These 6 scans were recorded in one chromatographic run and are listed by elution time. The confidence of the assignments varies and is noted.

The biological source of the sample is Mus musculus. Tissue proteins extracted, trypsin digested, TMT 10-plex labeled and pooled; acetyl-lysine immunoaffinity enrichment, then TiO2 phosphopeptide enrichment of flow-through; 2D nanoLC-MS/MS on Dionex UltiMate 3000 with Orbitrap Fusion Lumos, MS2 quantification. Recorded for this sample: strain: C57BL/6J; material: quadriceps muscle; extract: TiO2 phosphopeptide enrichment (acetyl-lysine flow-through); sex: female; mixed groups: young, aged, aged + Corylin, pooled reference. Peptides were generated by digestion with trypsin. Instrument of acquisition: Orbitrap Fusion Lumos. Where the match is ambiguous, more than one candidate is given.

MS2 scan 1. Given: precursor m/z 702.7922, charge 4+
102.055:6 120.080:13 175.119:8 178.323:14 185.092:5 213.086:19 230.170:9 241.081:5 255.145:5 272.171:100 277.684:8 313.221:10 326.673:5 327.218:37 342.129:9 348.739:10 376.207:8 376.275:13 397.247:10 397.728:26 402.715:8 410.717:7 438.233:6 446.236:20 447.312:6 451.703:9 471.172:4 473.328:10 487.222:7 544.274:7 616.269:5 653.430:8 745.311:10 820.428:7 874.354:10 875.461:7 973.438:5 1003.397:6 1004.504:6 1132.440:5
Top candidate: (tmt)-RVS(ph)VC(mmts)AETFNPDEEEEDNDPR with an M+2 precursor
Estimated probability: 0.85
Elemental formula: C108[13C]4H174N30[15N]O47PS2
Intensity explained: 60%
Taxon: Mus musculus
Identified fragments:
ion	m/z
y2	272.171
b4-H3PO4^2+	327.218
int. PD	213.086
F immonium	120.080
y6	745.311
y7	874.354
cleaved tag	230.170
int. PDE	342.129
y1	175.119
b4^2+	376.207
b4-H3PO4	653.430
b3-H3PO4^2+	277.684
y8	1003.397
E immonium	102.055
int. PD-CO	185.092
b3^2+	326.673
y5	616.269
y2-NH3	255.145
y9	1132.440
int. PDEE	471.172

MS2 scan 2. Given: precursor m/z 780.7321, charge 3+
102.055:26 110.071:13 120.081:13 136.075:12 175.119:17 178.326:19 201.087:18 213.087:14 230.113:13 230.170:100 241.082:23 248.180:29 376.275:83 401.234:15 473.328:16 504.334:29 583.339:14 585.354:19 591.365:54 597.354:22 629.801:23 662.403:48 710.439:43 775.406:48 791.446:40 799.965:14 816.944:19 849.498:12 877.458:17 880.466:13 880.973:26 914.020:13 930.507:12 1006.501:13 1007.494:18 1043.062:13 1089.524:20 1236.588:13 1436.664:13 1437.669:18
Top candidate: (tmt)-QK(succ)YEETQAELEASQK(tmt)
Estimated probability: 0.85
Elemental formula: C95[13C]8H164N22[15N]2O37
Precursor mass error: -6.6 ppm
Intensity explained: 46%
Taxon: Mus musculus
Identified fragments:
ion	m/z
cleaved tag	230.170
y1	376.275
y3	591.365
y4	662.403
y5	791.446
y2	504.334
E immonium	102.055
b5	1007.494
b9 M+1	1437.669
b9	1436.664
b7	1236.588
Y immonium	136.075

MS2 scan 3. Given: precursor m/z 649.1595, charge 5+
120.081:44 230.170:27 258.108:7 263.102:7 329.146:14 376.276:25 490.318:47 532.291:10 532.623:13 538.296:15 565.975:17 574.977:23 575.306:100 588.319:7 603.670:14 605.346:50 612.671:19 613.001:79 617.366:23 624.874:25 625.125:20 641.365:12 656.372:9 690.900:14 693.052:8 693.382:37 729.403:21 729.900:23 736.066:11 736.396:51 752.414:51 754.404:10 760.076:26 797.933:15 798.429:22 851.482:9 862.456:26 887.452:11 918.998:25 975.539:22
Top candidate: (tmt)-NNIDK(tmt)LEGDHQ(deam)LIQEALVFDNK(tmt)
Estimated probability: 0.50
Next best: (tmt)-N(deam)NIDK(tmt)LEGDHQLIQEALVFDNK(tmt) - 0.30; (tmt)-NN(deam)IDK(tmt)LEGDHQLIQEALVFDNK(tmt) - 0.20
Taxon: Mus musculus
Identified fragments (first sequence):
ion	m/z
b11^3+	575.306
b12^3+	613.001
y4	752.414
b15^3+	736.396
y3	605.346
y2	490.318
F immonium	120.081
b14^3+	693.382
cleaved tag	230.170
b16^3+	760.076
b11^2+	862.456
y1	376.276
b12^2+	918.998
b9^2+ M+1	729.900
b13^2+	975.539
b10^2+ M+1	798.429
b9^2+	729.403
b10^2+	797.933
int. QEA	329.146
b10^3+ M+1	532.623
b10^3+	532.291
y5	851.482
y3-NH3	588.319
int. QE	258.108
int. FD	263.102

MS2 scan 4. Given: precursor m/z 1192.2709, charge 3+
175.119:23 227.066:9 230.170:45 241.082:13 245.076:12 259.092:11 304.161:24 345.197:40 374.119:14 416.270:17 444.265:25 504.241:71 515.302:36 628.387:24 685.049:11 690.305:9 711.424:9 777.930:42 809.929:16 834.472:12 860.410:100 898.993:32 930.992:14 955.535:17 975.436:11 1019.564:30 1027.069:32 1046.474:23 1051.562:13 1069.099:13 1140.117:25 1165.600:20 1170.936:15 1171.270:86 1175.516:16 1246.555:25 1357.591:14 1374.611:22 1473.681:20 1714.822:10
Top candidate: (tmt)-MVALMQEK(tmt)NDLQ(deam)LQVQAEADGLADAEER
Estimated probability: 0.70
Next best: (tmt)-MVALMQEK(tmt)N(deam)DLQLQVQAEADGLADAEER - 0.05; (tmt)-MVALMQ(deam)EK(tmt)NDLQLQVQAEADGLADAEER - 0.05
Identified fragments (first sequence):
ion	m/z
y8	860.410
y4	504.241
cleaved tag	230.170
y12	1246.555
y2	304.161
y10	1046.474
y1	175.119
y13	1374.611
y14	1473.681
y11	1175.516
y13-NH3	1357.591
b12^2+	930.992
int. EE-H2O	241.082
y9	975.436
int. EE	259.092
y16	1714.822
y6	690.305

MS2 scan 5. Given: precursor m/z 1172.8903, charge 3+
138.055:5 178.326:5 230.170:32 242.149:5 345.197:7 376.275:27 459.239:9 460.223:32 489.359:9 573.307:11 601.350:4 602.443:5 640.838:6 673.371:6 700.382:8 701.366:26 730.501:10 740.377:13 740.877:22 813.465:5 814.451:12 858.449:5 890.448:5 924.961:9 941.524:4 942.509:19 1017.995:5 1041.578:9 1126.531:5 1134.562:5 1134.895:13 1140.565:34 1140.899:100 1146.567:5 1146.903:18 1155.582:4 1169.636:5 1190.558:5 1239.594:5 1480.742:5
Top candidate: (tmt)-N(deam)DLQLQVQS(ph)EADSLADAEERC(mmts)DQLIK(tmt)
Estimated probability: 0.90
Elemental formula: C137[13C]8H241N36[15N]2O56PS2
Precursor mass error: -2.2 ppm
Intensity explained: 50%
Taxon: Mus musculus
Identified fragments:
ion	m/z
cleaved tag	230.170
b2	460.223
y1	376.275
b4	701.366
y10^2+ M+1	740.877
b6	942.509
y10^2+	740.377
b5	814.451
b3	573.307
y4	730.501
y2	489.359
b7	1041.578
y14-NH3^2+	924.961
b1	345.197
a4	673.371
b8	1169.636
y3	602.443
y16-NH3^2+	1017.995

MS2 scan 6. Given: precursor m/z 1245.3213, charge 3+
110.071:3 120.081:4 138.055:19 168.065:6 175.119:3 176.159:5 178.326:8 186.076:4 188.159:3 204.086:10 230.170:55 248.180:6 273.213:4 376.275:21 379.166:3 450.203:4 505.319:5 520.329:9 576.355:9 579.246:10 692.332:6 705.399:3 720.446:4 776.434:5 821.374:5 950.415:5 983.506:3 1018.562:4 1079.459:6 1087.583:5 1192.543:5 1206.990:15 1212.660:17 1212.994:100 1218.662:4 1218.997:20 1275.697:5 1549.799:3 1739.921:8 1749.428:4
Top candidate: (tmt)-C(mmts)AELEEELK(tmt)TVTNNLK(tmt)S(ph)LEAQ(deam)AEK(tmt)
Estimated probability: 0.90
Elemental formula: C146[13C]16H274N33[15N]4O55PS2
Precursor mass error: +1.1 ppm
Intensity explained: 41%
Taxon: Mus musculus
Identified fragments:
ion	m/z
cleaved tag	230.170
y1	376.275
p-H3PO4^3+	1212.660
b3	579.246
y3	576.355
b7	1079.459
b4	692.332
b5	821.374
y8-H3PO4	1087.583
y2	505.319
b8	1192.543
b6	950.415
y5	776.434
y7	1018.562
b2	450.203
b1	379.166
b9	1549.799
y4	705.399